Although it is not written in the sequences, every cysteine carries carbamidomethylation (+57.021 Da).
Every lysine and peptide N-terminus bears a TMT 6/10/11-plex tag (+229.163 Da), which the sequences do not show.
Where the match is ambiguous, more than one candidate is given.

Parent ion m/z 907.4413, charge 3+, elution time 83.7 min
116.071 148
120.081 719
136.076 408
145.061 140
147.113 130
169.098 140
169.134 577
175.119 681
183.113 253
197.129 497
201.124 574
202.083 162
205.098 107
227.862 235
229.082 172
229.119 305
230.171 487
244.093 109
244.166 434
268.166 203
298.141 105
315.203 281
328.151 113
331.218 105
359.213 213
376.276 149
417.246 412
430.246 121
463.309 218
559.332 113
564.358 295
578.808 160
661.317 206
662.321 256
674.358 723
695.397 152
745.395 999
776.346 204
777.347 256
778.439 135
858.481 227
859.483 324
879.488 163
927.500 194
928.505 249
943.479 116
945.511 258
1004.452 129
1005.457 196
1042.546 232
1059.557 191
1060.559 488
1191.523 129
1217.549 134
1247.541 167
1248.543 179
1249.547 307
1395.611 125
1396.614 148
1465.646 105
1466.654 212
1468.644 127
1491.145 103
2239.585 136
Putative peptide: EISDAISNPVAFGADLDDEDLER, 99%
Elemental formula: C113[13C]4H183N28[15N]O45; Precursor mass error: -0.2 ppm; Matched intensity: 41%; Cleavages seen: 14 of 22; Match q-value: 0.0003; Taxon: Drosophila melanogaster
Fragment assignments: 175.119: y1; 417.246: y3; 661.317: y5; 776.346: y6; 1004.452: y8; 1247.541: y11; 1465.646: y13; 359.213: b1; 559.332: b3; 674.358: b4; 745.395: b5; 858.481: b6; 945.511: b7; 1059.557: b8; 927.500: b7-H2O; 331.218: a1; 244.093: internal GAD; 268.166: internal PVA; 120.081: imm. F; 230.171: cleaved tag; 1248.543: y11 isotope

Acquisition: The sample material stems from Drosophila melanogaster. Experimental condition: extract: iPOND streptavidin pull-down of EdU-labelled nascent chromatin; multiplexed conditions: EdU pulse and thymidine chase replicates. Cleavage enzyme: trypsin. MS2 fragmentation method: HCD.